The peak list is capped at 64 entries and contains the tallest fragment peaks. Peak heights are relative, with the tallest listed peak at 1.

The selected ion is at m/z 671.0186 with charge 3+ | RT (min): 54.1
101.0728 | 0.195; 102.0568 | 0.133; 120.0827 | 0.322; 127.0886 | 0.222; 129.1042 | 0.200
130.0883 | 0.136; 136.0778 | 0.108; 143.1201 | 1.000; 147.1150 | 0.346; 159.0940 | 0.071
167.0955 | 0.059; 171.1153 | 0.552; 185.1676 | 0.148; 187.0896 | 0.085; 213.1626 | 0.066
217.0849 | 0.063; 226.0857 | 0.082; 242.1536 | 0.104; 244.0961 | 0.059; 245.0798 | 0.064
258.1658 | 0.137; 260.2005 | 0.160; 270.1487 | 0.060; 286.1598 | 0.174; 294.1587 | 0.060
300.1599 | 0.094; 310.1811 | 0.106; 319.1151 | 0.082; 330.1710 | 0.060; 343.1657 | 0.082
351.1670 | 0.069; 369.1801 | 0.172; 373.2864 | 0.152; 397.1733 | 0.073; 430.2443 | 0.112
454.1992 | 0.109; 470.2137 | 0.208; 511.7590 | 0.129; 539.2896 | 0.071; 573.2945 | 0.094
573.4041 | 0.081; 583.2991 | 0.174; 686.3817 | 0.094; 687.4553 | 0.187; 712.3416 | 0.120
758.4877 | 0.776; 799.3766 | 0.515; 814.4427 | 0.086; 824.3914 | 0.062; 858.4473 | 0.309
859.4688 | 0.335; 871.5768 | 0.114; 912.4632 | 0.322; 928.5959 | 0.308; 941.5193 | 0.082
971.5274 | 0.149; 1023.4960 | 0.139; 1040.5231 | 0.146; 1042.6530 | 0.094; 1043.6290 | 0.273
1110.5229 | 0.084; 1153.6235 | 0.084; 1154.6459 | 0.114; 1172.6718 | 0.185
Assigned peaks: 147.1150 y1; 310.1811 y2; 470.2137 y3; 583.2991 y4; 712.3416 y5; 799.3766 y6; 912.4632 y7; 1040.5231 y8; 286.1598 b2; 858.4473 b7; 971.5274 b8; 129.1042 y1-18; 130.0883 y1-17; 1023.4960 y8-17; 511.7590 y8-18^2; 258.1658 a2; 330.1710 int. LSE; 101.0728 immonium Q; 102.0568 immonium E; 136.0778 immonium Y; 159.0940 immonium W
ID: VWSKDELIQLSELC(+57.02)YK
Match confidence: very high, 99%
Modified residues: carbamidomethylation on C14 | Elemental formula: C91H143N21O28S | Theoretical neutral mass: 2010.0132 Da | Error: +10.3 ppm | Bond coverage: 10 of 15 | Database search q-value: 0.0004 | Observed mass: 2010.034 Da | Residues the ladder does not order: V1-W2, S3-L7
Probable second peptide in the scan: GIENGIANSILIK (2+, m/z 671.40): 171.1153 b2; 260.2005 y2; 300.1599 b3; 373.2864 y3; 573.4041 y5; 758.4877 y7; 871.5768 y8; 928.5959 y9

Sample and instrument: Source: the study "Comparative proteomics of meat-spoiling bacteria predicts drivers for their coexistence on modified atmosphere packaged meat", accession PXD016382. Experimental condition: material: bacterial cells; medium: meat simulation medium; time: exponential growth phase. Peptides were generated by digestion with trypsin. Acquisition details: instrument Q Exactive HF-X, fragmentation HCD.